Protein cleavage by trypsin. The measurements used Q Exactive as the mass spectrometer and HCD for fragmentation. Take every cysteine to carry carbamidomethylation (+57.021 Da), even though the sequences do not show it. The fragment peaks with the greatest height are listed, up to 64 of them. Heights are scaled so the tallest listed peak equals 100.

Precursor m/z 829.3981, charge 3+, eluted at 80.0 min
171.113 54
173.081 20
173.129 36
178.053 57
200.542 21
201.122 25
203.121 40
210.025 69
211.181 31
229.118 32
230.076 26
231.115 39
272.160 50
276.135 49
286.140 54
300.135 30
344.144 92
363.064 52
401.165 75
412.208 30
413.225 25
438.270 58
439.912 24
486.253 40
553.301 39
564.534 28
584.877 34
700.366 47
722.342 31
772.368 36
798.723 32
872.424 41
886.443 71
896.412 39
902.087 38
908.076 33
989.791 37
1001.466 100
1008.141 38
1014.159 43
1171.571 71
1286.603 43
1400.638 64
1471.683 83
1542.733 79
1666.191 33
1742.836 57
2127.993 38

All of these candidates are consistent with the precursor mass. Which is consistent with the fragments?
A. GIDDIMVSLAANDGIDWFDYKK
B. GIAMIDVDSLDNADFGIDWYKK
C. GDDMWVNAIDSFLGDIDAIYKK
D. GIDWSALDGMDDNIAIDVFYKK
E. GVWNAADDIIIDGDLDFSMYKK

GIDDIMVSLAANDGIDWFDYKK, labeled A.

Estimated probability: 99%
Identified fragments: 171.113 = b2; 173.129 = internal-SL-CO; 201.122 = internal-SL; 203.121 = internal-MV-CO; 229.118 = internal-ID; 230.076 = internal-ND; 231.115 = internal-MV; 272.160 = internal-SLA; 286.140 = b3; 344.144 = internal-IDD; 401.165 = b4; 438.270 = y3; 553.301 = y4; 700.366 = y5; 886.443 = y6; 1001.466 = y7; 1171.571 = y9; 1286.603 = y10; 1400.638 = y11; 1471.683 = y12; 1542.733 = y13; 1742.836 = y15